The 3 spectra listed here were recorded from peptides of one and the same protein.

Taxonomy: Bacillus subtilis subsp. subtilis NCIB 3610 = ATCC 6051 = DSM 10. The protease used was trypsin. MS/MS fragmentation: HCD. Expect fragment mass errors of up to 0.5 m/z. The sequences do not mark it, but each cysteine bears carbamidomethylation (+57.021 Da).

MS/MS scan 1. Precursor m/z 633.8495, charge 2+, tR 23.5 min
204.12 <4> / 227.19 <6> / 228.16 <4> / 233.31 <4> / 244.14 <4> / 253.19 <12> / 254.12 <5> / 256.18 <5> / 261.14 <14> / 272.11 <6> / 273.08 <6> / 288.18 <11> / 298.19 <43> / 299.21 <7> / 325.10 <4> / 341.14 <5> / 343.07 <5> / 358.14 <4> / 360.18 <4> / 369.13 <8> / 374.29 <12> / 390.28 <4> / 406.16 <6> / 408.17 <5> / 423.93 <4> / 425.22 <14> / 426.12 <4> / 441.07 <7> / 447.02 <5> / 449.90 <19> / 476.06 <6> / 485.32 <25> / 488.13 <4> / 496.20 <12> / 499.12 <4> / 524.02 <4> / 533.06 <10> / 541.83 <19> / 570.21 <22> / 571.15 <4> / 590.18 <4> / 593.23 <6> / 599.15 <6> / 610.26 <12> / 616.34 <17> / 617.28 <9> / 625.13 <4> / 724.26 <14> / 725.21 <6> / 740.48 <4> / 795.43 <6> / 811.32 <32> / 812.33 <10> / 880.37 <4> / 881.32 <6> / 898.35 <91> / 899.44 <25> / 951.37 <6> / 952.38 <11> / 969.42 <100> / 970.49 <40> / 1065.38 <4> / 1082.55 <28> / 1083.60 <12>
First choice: ALIASSNNAHIR
Reliability: firm
Competing matches: n/a
Ions assigned:
288.18  y2
298.19  b3
341.14  a4
369.13  b4
406.16  y7++
408.17  y3-NH3
425.22  y3
426.12  y3 M+1
449.90  y8++
485.32  y9++
496.20  y4
541.83  y10++
593.23  y5-NH3
610.26  y5
724.26  y6
725.21  y6 M+1
811.32  y7
812.33  y7 M+1
880.37  y8-H2O
881.32  y8-NH3
898.35  y8
899.44  y8 M+1
952.38  y9-NH3
969.42  y9
970.49  y9 M+1
1065.38  y10-NH3
1082.55  y10
1083.60  y10 M+1

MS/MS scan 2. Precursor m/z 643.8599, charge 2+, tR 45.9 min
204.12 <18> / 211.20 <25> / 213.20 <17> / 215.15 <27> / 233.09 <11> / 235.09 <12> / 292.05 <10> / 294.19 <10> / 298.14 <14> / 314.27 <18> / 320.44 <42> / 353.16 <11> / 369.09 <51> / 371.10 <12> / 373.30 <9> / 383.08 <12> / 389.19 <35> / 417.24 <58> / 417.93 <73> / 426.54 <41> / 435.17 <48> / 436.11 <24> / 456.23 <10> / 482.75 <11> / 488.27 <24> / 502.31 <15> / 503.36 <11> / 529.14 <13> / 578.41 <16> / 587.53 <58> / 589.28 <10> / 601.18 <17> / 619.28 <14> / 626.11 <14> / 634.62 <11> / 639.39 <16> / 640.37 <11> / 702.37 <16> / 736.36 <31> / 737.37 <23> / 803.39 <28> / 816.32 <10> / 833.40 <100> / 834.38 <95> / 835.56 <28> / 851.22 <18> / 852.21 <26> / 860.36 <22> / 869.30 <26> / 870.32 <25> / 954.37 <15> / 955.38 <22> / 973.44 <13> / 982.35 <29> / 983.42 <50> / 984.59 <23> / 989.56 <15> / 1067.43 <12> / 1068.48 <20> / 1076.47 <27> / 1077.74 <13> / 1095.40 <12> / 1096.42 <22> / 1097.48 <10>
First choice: LPSWTTIVGQGK
Reliability: firm
Competing matches: n/a
Ions assigned:
204.12  y2
211.20  b2
298.14  b3
371.10  y4-H2O
389.19  y4
456.23  a4
488.27  y5
587.53  y11++
702.37  y7
803.39  y8
989.56  y9
1076.47  y10

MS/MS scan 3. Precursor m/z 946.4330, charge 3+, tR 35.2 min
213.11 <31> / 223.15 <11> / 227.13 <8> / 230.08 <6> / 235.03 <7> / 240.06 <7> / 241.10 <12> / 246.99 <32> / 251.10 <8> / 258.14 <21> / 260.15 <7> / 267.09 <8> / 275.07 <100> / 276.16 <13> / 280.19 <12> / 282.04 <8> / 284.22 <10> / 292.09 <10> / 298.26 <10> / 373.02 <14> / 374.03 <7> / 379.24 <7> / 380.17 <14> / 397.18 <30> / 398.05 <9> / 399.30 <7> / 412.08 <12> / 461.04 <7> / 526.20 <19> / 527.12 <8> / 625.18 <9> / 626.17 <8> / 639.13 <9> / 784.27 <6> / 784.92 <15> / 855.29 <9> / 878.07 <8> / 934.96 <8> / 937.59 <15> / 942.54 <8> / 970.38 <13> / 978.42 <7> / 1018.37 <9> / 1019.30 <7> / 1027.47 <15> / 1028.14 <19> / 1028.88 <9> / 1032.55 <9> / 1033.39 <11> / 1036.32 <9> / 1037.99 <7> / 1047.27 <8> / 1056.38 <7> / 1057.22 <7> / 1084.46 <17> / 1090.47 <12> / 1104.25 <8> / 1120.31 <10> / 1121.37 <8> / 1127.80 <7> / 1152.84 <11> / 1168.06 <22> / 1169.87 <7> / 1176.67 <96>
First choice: NCPDPSLNANSQSHPEFSSELEHIK
Reliability: firm
Competing matches: n/a
Ions assigned:
246.99  a2
260.15  y2
275.07  b2
379.24  y3-H2O
380.17  y3-NH3
397.18  y3
398.05  y3 M+1
526.20  y4
527.12  y4 M+1
639.13  y5
784.27  b7
855.29  y7 or y23+++
878.07  y15++
934.96  y16++
942.54  y8
970.38  y17++
1027.47  y18++
1084.46  y19++
1127.80  y20++

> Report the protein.
Putative phage-related protein YobO (yobO, O34433).

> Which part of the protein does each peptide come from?
NCPDPSLNANSQSHPEFSSELEHIK (6-30), LPSWTTIVGQGK (125-136), ALIASSNNAHIR (576-587).

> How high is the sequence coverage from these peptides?
49 of 806 residues (6%).